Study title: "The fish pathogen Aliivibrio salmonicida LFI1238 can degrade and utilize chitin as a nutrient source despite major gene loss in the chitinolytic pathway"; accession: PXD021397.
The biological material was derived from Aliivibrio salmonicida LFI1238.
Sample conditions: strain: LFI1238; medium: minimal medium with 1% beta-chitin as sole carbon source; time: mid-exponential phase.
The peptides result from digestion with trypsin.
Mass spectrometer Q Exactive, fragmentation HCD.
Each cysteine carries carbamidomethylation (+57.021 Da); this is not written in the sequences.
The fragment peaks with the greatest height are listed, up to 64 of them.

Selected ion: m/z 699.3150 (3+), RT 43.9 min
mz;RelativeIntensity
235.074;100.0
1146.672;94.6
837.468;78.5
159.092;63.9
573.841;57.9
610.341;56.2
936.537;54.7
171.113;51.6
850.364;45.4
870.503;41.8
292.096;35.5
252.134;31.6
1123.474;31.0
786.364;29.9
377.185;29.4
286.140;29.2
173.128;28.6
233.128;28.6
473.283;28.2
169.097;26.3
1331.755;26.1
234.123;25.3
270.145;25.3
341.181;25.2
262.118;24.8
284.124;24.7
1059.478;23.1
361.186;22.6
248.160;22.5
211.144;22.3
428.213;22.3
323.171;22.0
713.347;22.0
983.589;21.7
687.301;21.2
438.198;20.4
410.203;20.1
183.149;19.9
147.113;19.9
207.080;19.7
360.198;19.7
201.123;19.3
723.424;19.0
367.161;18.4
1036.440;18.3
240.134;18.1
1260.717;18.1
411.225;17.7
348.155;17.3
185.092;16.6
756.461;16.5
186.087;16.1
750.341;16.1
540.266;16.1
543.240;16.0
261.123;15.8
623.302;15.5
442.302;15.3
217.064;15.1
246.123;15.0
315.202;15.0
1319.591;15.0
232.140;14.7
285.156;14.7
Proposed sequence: AVDPATASPYSWYM(ox)EYTK (high)
Chemical formula: C96H134N20O31S | Monoisotopic mass: 2094.9245 Da | Matched intensity: 33% | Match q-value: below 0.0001 | Source protein: Oligopeptide transport system permease protein B (oppA, B6EH49) | Location: 138-155 | Protein's organism: Aliivibrio salmonicida | Order taken from the database: A1-V2, P4-S8, P9-Y10
Fragment assignments: 147.113 y1, 248.160 y2, 411.225 y3, 540.266 y4, 687.301 y5, 850.364 y6, 1036.440 y7, 1123.474 y8, 171.113 b2, 286.140 b3, 713.347 b8, 623.302 y5-CH4SO, 786.364 y6-CH4SO, 1059.478 y8-CH4SO, 1319.591 y10-CH4SO, 252.134 int. PAT-H2O, 270.145 int. PAT, 284.124 int. DPA, 341.181 int. PATA, 348.155 int. SPY, 428.213 int. PATAS, 159.092 Imm-W